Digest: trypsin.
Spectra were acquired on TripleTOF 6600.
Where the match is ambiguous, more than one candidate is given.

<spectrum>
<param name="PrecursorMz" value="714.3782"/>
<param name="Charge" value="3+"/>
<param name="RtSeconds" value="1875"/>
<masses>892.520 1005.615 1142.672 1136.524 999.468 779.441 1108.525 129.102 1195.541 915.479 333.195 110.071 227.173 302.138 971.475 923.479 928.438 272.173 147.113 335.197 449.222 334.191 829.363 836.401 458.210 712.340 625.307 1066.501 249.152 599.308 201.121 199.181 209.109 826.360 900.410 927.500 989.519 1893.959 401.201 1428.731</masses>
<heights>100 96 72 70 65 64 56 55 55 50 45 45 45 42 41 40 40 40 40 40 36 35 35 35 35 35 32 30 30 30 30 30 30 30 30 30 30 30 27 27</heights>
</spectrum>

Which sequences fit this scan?
YEGGREHVAHLLFLRDTK
How sure: high, 99%
Other possibilities: none found

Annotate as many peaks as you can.
147.113 [y1 +K], 779.441 [y6], 892.520 [y7 +L], 1005.615 [y8 +L], 1142.672 [y9 +H], 989.519 [y17++], 829.363 [b7], 928.438 [b8 +V], 999.468 [b9 +A], 1136.524 [b10 +H], 625.307 [b11++ +L], 1893.959 [b16], 129.102 [y1-H2O], 971.475 [a9], 1108.525 [a10], 110.071 [imm H]

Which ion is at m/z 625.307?
mz=625.307; ion=b11++; description=the first 11 residues (YEGGREHVAHL), charge 2+

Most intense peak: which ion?
m/z 892.520 corresponds to y7, i.e. the last 7 residues (LFLRDTK), charge 1+.

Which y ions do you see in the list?
y1, y6, y7, y8, y9 and y17.

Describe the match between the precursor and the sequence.
By calculation the m/z is 714.3799, which means an error of -2.3 ppm.